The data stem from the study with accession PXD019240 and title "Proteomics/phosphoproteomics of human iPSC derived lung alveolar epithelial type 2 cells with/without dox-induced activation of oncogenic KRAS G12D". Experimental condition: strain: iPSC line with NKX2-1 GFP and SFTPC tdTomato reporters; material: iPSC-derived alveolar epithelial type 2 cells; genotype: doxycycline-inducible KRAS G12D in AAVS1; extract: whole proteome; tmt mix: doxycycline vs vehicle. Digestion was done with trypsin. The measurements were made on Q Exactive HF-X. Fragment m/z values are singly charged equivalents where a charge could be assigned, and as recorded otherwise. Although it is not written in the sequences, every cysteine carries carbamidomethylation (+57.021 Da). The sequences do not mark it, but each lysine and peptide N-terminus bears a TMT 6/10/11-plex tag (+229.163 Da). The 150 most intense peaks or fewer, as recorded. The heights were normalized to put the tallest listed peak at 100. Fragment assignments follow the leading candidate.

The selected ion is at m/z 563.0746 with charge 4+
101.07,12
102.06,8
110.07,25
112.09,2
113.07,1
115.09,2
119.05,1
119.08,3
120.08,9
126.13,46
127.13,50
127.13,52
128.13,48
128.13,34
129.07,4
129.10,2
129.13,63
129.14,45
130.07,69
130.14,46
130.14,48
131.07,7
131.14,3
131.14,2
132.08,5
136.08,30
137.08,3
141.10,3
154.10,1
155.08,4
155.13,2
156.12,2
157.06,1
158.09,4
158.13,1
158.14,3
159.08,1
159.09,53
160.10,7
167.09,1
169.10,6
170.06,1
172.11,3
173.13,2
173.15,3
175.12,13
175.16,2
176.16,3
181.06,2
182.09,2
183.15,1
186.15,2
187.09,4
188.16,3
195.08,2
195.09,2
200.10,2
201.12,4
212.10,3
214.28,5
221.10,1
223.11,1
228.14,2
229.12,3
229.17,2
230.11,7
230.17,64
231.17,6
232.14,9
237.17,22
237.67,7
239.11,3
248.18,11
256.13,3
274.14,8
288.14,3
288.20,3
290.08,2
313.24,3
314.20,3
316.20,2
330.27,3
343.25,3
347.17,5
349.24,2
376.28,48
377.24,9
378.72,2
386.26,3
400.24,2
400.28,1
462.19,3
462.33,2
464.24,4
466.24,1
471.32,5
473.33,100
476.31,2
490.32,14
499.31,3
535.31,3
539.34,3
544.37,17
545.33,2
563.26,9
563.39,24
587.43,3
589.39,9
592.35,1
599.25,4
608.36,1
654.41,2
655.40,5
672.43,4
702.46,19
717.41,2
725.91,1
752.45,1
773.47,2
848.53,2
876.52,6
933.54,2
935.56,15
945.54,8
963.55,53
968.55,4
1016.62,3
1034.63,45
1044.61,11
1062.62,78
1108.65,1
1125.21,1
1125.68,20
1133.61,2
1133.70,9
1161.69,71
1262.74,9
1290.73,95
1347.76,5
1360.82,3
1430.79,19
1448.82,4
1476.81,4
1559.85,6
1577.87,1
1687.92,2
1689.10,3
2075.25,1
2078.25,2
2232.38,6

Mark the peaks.
101.07 imm. Q
102.06 imm. E
126.13 reporter
127.13 reporter
127.13 reporter
128.13 reporter
128.13 reporter
129.13 reporter
129.14 reporter
130.14 reporter
130.14 reporter
131.14 reporter
131.14 reporter
141.10 int(AP-CO)
159.09 imm. W
160.10 imm. W iso1
169.10 int(AP)
172.11 int(QA-CO)
200.10 int(QA)
201.12 int(VE-CO)
212.10 int(TQ-H2O)
229.12 int(VE)
230.11 int(TQ)
230.17 tag ion
231.17 tag ion iso1
237.17 y2++
237.67 y2++ iso1
256.13 int(SSV-H2O)
274.14 int(SSV)
288.14 int(WT)
376.28 y1
473.33 y2
544.37 y3
587.43 b1
654.41 y4-H2O
655.40 y4-NH3
672.43 y4
702.46 b2
773.47 y5
848.53 a4
876.52 b4
935.56 a5
945.54 b5-H2O
963.55 b5
1034.63 a6
1044.61 b6-H2O
1062.62 b6
1133.70 a7
1161.69 b7
1262.74 a8
1290.73 b8
1448.82 a9
1476.81 b9
1559.85 b10-H2O
1577.87 b10
1687.92 b11-H2O

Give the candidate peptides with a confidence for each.
KDSSSVVEWTQAPK (prob. 99%)

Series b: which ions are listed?
b1, b2, b4, b5, b6, b7, b8, b9 and b10.

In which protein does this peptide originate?
TBC1 domain family member 15 (TBC1D15, Q8TC07), residues 68 to 81.

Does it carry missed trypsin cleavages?
1 left uncut: after K1.

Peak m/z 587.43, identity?
Ion b1 is the peak at m/z 587.43: the first residue (K), charge 1+.